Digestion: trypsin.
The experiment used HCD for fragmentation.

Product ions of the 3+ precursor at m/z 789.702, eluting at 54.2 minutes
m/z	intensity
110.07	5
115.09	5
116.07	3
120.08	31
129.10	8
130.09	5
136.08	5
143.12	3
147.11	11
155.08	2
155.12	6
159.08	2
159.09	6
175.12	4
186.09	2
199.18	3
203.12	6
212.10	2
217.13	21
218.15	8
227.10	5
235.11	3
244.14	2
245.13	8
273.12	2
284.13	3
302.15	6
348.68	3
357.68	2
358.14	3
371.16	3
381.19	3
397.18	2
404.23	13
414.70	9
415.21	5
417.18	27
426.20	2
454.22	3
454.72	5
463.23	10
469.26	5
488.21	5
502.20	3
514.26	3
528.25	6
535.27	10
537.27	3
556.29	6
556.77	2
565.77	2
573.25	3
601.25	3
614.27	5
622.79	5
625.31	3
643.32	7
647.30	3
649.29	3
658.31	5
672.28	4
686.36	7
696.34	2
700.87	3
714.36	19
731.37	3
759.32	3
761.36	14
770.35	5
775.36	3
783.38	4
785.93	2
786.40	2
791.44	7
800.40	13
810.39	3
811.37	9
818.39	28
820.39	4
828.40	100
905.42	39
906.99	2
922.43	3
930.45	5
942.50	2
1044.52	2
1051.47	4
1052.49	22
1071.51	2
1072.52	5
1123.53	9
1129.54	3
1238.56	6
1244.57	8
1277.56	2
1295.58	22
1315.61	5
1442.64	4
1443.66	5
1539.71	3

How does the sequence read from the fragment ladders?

Converting the precursor at m/z 789.702 (3+) to neutral mass gives 2366.084 Da.

From a start of water plus a proton (19.018), the y ions read from the C-terminal end:
y1 147.11: +128.09 = K
y2 218.15: +71.04 = A
y3 404.23: +186.08 = W
y4 535.27: +131.04 = M
y6 761.36: +226.09 = a mass that would fit E + P
y7 818.39: +57.03 = G
y8 905.42: +87.03 = S
y9 1052.49: +147.07 = F
y10 1123.53: +71.04 = A
y11 1238.56: +115.03 = D
y12 1295.58: +57.02 = G
y13 1442.64: +147.06 = F
y14 1539.71: +97.07 = P
Delta mass, final y ion to intact peptide (MH+): 827.38 = an unread stretch

With a proton (1.007) as the starting point, the b ladder from the N-terminus reads:
b2 244.14: +243.13 = a mass that would fit D + K, or R + S
b 469.26: +225.12 = a mass that would fit P + Q
b 556.29: +87.03 = S
b 643.32: +87.03 = S
b 714.36: +71.04 = A
b 828.40: +114.04 = N
b 1072.52: +244.12 = a mass that would fit F + P, or L/I + M
b 1129.54: +57.02 = G
b 1244.57: +115.03 = D
b 1315.61: +71.04 = A

Result: [243.13][225.12]SSANPFGDAFSG[226.09]MWAK, incomplete where a mass is shown.

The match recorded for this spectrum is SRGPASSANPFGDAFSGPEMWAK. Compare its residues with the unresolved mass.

243.13 Da is SR, whose residues add up to 243.133.
225.12 Da is GPA, whose residues add up to 225.111.
226.09 Da is PE, whose residues add up to 226.095.
Total: 2366.075 Da calculated, 2366.084 Da from the precursor.

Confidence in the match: 99%
Annotation: 120.08 = F immonium, 129.10 = y1-18, 130.09 = y1-17, 147.11 = y1, 155.08 = internal-GP, 159.08 = internal-AS, 159.09 = W immonium, 186.09 = internal-AN, 212.10 = internal-NP, 217.13 = internal-PF-28, 218.15 = y2, 227.10 = internal-PE, 235.11 = internal-FS, 244.14 = b2, 245.13 = internal-PF, 273.12 = internal-SAN, 284.13 = internal-GPE, 302.15 = internal-PFG, 348.68 = b8-18^2+, 357.68 = b8^2+, 358.14 = internal-PEM, 371.16 = internal-SGPE, 381.19 = y6^2+, 404.23 = y3, 414.70 = b9^2+, 417.18 = internal-PFGD, 454.22 = b10-18^2+, 454.72 = b10-17^2+, 463.23 = b10^2+, 469.26 = b5, 488.21 = internal-PFGDA, 528.25 = b11-17^2+, 535.27 = y4, 556.29 = b6, 556.77 = b12-17^2+, 614.27 = b13-17^2+, 622.79 = b13^2+, 625.31 = b7-18, 643.32 = b7, 647.30 = y5-17, 658.31 = b14^2+, 686.36 = a8, 696.34 = b8-18, 714.36 = b8, 761.36 = y6, 770.35 = y14^2+, 775.36 = b16^2+, 800.40 = a9, 810.39 = b9-18, 811.37 = b9-17, 818.39 = y7, 828.40 = b9, 905.42 = y8, 1044.52 = a11, 1052.49 = y9, 1072.52 = b11, 1123.53 = y10, 1129.54 = b12, 1238.56 = y11, 1244.57 = b13, 1277.56 = y12-18, 1295.58 = y12, 1315.61 = b14, 1442.64 = y13, 1443.66 = y13 isotope, 1539.71 = y14